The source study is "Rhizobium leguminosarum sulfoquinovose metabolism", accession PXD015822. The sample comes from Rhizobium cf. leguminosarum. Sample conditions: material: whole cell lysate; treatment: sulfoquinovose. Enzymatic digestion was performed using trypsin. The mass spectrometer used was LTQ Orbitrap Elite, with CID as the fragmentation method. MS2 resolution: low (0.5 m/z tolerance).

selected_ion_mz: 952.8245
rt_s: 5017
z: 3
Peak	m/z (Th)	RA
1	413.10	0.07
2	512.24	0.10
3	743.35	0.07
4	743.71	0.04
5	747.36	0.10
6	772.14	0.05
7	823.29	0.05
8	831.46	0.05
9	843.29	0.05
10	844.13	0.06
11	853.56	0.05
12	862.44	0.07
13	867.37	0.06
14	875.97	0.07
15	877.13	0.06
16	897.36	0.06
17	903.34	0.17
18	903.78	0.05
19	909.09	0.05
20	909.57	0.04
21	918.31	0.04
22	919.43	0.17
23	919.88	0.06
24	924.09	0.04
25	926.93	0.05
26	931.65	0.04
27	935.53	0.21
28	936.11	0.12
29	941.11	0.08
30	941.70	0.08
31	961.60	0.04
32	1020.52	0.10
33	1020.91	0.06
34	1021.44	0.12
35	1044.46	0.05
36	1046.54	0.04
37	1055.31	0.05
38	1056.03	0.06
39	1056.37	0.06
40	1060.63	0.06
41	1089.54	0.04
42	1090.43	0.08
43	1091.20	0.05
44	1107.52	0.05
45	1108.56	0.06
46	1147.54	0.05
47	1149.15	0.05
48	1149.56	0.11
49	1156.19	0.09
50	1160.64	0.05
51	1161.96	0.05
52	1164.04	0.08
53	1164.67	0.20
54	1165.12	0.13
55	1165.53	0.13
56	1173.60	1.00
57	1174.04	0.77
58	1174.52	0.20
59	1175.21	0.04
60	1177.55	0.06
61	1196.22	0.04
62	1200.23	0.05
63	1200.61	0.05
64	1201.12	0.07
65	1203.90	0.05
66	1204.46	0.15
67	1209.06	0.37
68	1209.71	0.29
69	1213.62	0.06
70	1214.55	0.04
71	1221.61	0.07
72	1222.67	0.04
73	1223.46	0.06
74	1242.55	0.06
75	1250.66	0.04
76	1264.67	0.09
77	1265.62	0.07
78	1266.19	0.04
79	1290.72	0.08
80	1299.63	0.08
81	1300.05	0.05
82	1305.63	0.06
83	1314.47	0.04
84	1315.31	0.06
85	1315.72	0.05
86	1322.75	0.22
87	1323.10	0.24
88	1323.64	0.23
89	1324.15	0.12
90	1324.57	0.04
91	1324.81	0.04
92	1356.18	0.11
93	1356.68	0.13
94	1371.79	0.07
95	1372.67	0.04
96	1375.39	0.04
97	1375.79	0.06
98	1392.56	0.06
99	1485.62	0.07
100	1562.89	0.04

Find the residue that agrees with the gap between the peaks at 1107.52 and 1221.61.
A gap of 114.09 fits asparagine (N), residue mass 114.04.

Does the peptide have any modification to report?
Modifications to report: none.

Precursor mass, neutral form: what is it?
By the relation M = (m/z − 1.00728) × 3, M is 2855.452 Da.

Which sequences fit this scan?
LVDIAPEGLNHVLYTNSGSESVETALK
Reliability: 0.99
Close rivals: none

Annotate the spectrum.
- b5, 512.24
- y14 2+, 743.35
- y7, 747.36
- b17 2+, 919.43
- y10, 1020.52
- y11-H2O, 1089.54
- y11, 1107.52
- y22-H2O 2+, 1164.04
- y23 2+, 1209.06
- y12, 1221.61
- y12 isotope, 1222.67
- y25 2+, 1323.10
- b26 2+, 1356.18
- b13, 1371.79
- b13 isotope, 1372.67
- y14, 1485.62

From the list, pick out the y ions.
y7, y10, y11, y12, y14, y23 and y25.

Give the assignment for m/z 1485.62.
The annotation at m/z 1485.62 is y14, which stands for the last 14 residues (YTNSGSESVETALK), charge 1+.

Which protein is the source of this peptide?
Omega amino acid--pyruvate aminotransferase (A4A59_30820, A0A154IC03, Rhizobium leguminosarum), residues 97 to 123; the same sequence is also encoded elsewhere (other genes: 13).